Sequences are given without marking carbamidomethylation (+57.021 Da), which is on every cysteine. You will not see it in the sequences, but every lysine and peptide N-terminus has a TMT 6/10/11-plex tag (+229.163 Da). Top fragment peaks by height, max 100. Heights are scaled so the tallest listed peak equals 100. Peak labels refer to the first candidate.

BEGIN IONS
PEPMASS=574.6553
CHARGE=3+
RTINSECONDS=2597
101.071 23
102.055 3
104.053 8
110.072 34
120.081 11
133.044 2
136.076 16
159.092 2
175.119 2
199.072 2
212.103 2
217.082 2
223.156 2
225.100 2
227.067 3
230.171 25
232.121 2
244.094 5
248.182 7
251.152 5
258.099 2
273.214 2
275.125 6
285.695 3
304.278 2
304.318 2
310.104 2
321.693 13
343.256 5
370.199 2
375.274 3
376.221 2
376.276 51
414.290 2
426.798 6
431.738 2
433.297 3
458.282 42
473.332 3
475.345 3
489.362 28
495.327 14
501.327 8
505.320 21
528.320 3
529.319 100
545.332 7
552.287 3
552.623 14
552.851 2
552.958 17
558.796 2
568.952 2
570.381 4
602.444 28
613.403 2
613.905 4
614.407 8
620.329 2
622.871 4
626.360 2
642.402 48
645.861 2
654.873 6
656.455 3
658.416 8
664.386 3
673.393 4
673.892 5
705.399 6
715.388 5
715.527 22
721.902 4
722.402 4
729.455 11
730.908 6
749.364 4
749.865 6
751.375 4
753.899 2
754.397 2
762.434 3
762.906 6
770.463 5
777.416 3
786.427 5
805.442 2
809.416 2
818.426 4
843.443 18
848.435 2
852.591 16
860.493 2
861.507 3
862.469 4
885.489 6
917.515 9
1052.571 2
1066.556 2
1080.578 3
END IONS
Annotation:
mz,ion
376.276,y1 +K
505.320,y2 +E
321.693,y3²⁺ +H
805.442,y4 +Y
862.469,y5 +G
431.738,y5²⁺
414.290,b2 +AL
545.332,b3 +M
658.416,b4 +L
729.455,b5 +A
860.493,b6 +M
917.515,b7 +G
1080.578,b8 +Y
273.214,a1
102.055,imm E
104.053,imm M
110.072,imm H
136.076,imm Y
230.171,intact tag
Candidate peptides:
1. ALMLAMGYHEK (98%)
PTMs: only the fixed ones | Chemical formula: C72[13C]8H130N16[15N]2O19S2 | Intensity explained: 27% | Observed mass: 1720.944 Da | Order taken from the database: A1-L2

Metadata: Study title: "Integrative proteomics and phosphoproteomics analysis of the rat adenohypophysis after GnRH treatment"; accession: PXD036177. The sample originates from Rattus norvegicus. Experimental condition: material: adenohypophysis; multiplexed conditions: negative control and GnRH (gonadorelin) treated. Proteolysis was carried out with trypsin. MS2 spectra: HCD, acquired on Q Exactive HF.